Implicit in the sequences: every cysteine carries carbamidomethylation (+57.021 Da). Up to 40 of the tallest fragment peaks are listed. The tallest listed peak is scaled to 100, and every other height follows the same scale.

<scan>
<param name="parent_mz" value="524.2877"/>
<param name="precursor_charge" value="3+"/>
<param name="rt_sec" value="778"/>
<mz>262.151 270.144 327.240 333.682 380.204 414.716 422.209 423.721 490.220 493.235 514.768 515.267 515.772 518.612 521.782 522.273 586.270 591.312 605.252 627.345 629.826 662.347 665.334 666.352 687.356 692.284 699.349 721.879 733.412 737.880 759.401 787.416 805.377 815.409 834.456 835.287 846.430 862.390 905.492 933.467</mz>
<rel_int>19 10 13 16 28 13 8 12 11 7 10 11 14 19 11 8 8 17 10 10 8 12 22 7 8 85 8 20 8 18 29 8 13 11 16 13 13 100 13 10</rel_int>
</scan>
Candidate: KLASEHATDTIASVK
Estimated confidence: 0.99
Competing matches: nothing close
Formula: C67H115N19O24; Calculated mass: 1569.8362 Da; Error: +3.2 ppm; Bond coverage: 7 of 14; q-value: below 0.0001; Protein match: Chaperone protein HscA homolog (hscA, Q1D2G2); Protein positions: 72-86; Organism: Myxococcus xanthus; Precursor neutral mass: 1569.841 Da; Order not fixed by the main ion series: S4-E5, D9-K15
Fragment ions: [(333.682, "b6 2+"), (518.612, "prec-NH3 3+"), (521.782, "y10 2+"), (629.826, "y12 2+"), (665.334, "y13 2+"), (666.352, "b6"), (721.879, "y14 2+"), (733.412, "y7"), (834.456, "y8"), (905.492, "y9")]

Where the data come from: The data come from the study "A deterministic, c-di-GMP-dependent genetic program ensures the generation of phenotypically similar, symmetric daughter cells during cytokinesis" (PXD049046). Biological source: Myxococcus xanthus. Experimental condition: material: cells; treatment: biotin 100 µM and cephalexin 35 µg/ml; time: 4 h; medium: 1% CTT liquid medium; extract: streptavidin enrichment of biotinylated proteins, on-bead tryptic digest. Enzymatic digestion was performed using trypsin. Note that the data were acquired on Orbitrap Exploris 480 with HCD fragmentation.